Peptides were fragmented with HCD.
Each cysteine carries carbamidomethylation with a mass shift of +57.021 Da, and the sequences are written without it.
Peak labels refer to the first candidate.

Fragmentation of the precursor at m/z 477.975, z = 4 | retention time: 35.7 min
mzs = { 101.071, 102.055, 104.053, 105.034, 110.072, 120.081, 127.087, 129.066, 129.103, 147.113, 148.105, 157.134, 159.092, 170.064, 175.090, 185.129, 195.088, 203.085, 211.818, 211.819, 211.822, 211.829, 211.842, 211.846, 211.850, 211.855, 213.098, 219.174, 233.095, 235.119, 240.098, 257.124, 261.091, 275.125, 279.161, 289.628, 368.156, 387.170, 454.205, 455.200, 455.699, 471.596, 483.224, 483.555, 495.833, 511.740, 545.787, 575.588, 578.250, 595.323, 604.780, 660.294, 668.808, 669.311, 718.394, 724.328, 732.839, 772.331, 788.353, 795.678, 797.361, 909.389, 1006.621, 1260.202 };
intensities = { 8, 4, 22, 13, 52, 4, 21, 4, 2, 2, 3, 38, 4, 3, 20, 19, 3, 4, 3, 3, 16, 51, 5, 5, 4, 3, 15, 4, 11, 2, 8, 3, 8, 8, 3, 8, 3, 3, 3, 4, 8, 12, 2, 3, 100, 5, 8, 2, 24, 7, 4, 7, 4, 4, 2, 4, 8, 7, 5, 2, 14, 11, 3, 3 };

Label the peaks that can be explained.
213.10: y2 +HG | 578.25: y5 +PHM | 289.63: y5++ | 772.33: y7 +GH | 909.39: y8 +H | 455.20: y8++ | 511.74: y9++ +L | 604.78: y10++ +W | 668.81: y11++ +Q | 732.84: y12++ +Q | 797.36: y13++ +E | 575.59: y14+++ +M | 185.13: b2 +LA | 195.09: y2-H2O | 660.29: y11-NH3++ | 724.33: y12-NH3++ | 788.35: y13-H2O++ | 157.13: a2 | 101.07: immonium Q | 102.06: immonium E | 104.05: immonium M | 110.07: immonium H | 159.09: immonium W | 669.31: y11++ 13C

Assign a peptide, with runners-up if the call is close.
1. LAMEQQWLHGHPHMHG (99%)

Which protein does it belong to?
Arginine-glutamic acid dipeptide repeats protein (RERE, Q9P2R6), residues 1530 to 1545.

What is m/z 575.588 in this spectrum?
The ion y14+++ gives the peak at m/z 575.588; it corresponds to the last 14 residues (MEQQWLHGHPHMHG), charge 3+.

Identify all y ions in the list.
y2, y5, y7, y8, y9, y10, y11, y12, y13 and y14.

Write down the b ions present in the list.
b2.